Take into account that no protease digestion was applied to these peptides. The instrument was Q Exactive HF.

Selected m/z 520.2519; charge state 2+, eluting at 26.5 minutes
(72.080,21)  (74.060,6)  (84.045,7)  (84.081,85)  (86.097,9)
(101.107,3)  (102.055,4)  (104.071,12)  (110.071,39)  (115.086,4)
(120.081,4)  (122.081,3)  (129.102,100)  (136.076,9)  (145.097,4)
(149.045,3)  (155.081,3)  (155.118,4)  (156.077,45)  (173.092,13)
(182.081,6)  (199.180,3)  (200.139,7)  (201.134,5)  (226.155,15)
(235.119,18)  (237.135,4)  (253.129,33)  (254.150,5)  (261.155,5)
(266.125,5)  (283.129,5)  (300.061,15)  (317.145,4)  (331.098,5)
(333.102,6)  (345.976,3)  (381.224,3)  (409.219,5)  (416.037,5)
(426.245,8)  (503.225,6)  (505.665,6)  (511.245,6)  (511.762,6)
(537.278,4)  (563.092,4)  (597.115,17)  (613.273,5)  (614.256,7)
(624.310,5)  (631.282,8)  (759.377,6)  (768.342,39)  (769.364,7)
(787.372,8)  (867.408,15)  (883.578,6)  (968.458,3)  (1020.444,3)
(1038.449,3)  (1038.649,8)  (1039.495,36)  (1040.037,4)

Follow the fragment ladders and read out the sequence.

A neutral mass of 1038.489 Da follows from the precursor at m/z 520.2519 with charge 2+.

Series: y; read from: C-terminus; start: water plus a proton (19.018):
y1 156.077: +137.059 = H
y2 253.129: +97.052 = P
y4 503.225: +250.096 = a gap consistent with C + F, or S + Y
y5 631.282: +128.057 = Q
y6 768.342: +137.060 = H
y7 867.408: +99.066 = V
y8 968.458: +101.050 = T
From the final y ion to the full peptide (MH+): 71.04 = A

In the b series, reading runs from the N-terminus and begins at a proton (1.007):
b2 173.092: +172.085 = a gap consistent with A + T
b4 409.219: +236.127 = a gap consistent with H + V
b5 537.278: +128.059 = Q
b6 624.310: +87.032 = S
b7 787.372: +163.062 = Y
From the final b ion to the whole peptide (MH+ minus water): 234.11 = a gap consistent with A + Y, or F + S, or H + P

The peptide ATVHQSYPH is the match, with a theoretical mass of 1038.488 Da.

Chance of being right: 0.99
Ions assigned:
72.080	Imm-V
74.060	Imm-T
84.045	Imm-Q-NH3
110.071	Imm-H
136.076	Imm-Y
145.097	a2
155.081	b2-H2O
156.077	y1
173.092	b2
235.119	y2-H2O
253.129	y2
254.150	b3-H2O
381.224	a4
409.219	b4
503.225	y4
511.245	precursor-H2O(2+)
537.278	b5
613.273	y5-H2O
614.256	y5-NH3
624.310	b6
631.282	y5
759.377	a7
768.342	y6
769.364	b7-H2O
787.372	b7
867.408	y7
968.458	y8
1039.495	precursor